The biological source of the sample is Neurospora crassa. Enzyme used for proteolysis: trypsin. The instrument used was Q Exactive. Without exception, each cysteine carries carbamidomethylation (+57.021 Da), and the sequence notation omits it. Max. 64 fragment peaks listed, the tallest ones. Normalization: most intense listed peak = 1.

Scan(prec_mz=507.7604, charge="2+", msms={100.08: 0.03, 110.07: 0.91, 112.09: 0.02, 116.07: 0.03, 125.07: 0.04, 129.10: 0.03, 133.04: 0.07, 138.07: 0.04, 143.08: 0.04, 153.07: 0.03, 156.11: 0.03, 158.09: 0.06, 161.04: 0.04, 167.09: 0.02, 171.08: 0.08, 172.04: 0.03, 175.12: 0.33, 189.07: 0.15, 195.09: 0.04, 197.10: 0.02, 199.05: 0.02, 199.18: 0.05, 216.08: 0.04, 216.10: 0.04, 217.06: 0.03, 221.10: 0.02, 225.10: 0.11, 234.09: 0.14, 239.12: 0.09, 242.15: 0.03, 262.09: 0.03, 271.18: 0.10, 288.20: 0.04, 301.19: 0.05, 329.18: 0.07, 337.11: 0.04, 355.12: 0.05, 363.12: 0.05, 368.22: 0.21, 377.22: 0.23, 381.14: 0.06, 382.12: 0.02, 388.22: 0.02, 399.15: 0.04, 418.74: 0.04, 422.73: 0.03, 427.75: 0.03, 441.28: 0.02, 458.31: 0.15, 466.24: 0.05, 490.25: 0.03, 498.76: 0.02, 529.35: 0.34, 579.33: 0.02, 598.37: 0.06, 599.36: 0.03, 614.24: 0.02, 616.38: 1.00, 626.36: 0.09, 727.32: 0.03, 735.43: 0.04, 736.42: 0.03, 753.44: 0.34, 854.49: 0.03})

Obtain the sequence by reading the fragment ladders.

The precursor m/z of 507.7604 at charge 2+ translates to a neutral mass of 1013.506 Da.

We read the y series from the C-terminus, starting from water plus a proton (19.018):
y1 175.12: +156.10 = R
y2 288.20: +113.08 = L/I
y4 458.31: +170.11 = maybe A + V, or G + L/I; order not shown
y5 529.35: +71.04 = A
y6 616.38: +87.03 = S
y7 753.44: +137.06 = H
y8 854.49: +101.05 = T
Step from the final y ion to the whole peptide (MH+): 160.02 = C(+57.02)

With a proton (1.007) as the starting point, the b ladder from the N-terminus reads:
b2 262.09: +261.08 = maybe C(+57.02) + T, or M(+15.99) + N; order not shown
b3 399.15: +137.06 = H
b? 614.24: +215.09 = maybe N + T, or Q + S; order not shown
b? 727.32: +113.08 = L/I
Delta (MH+ - H2O - last b): 269.18 = maybe L/I + R; order not shown

Across the two ladders, b 614.24 to the complement of y 458.31: 57.03 = G

CTHSAGLIR is the matched peptide, and its calculated mass is 1013.508 Da. Caveat: nothing in these steps tells L from I.

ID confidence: 99%
What each peak is: Imm-H 110.07 | Imm-R-NH3 112.09 | a1 133.04 | y1-NH3 158.09 | y1 175.12 | int. HS-CO 197.10 | int. SAG 216.10 | int. TH-H2O 221.10 | int. HS 225.10 | a2 234.09 | int. TH 239.12 | int. AGL 242.15 | b2 262.09 | y2-NH3 271.18 | y2 288.20 | int. SAGL 329.18 | y7-H2O++ 368.22 | y7++ 377.22 | b3-H2O 381.14 | b3 399.15 | y8-H2O++ 418.74 | y8++ 427.75 | y4-NH3 441.28 | y4 458.31 | parent-H2O++ 498.76 | y5 529.35 | y6-H2O 598.37 | y6-NH3 599.36 | b6 614.24 | y6 616.38 | b7 727.32 | y7-H2O 735.43 | y7-NH3 736.42 | y7 753.44 | y8 854.49